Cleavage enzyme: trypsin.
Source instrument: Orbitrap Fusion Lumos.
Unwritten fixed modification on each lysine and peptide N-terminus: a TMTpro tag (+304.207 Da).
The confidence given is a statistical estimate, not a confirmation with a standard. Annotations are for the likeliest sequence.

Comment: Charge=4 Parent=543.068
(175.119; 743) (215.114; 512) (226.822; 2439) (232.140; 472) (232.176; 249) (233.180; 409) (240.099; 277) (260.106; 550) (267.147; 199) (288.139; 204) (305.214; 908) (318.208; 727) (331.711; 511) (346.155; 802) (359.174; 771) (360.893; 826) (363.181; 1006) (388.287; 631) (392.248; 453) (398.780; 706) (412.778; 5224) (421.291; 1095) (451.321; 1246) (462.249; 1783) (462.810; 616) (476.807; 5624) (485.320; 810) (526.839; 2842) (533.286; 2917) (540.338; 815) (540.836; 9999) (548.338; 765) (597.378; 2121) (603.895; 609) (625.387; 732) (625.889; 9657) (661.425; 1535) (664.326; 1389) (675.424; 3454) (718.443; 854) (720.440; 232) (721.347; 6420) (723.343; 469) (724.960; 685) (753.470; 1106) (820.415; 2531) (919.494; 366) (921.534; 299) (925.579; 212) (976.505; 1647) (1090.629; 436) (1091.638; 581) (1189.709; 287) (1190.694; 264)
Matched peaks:
  175.119 y1 +R
  232.140 y2 +G
  363.181 y3 +M
  462.249 y4 +V
  533.286 y5 +A
  267.147 y5(2+)
  664.326 y6 +M
  721.347 y7 +G
  820.415 y8 +V
  976.505 y10 +GV
  392.248 b1 +S
  412.778 b2(2+) +K
  476.807 b3(2+) +Q
  540.836 b4(2+) +Q
  597.378 b5(2+) +I
  625.889 b6(2+) +G
  675.424 b7(2+) +V
  724.960 b8(2+) +V
  753.470 b9(2+) +G
  215.114 y2-NH3
  346.155 y3-NH3
  260.106 GMA internal
  288.139 VGM internal
  359.174 VGMA internal
  305.214 tag ion
Rank 1: SKQQIGVVGMAVMGR (prob. 99%)
Theoretical neutral mass: 2168.2419 Da | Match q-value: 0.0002 | Order not fixed by the main ion series: none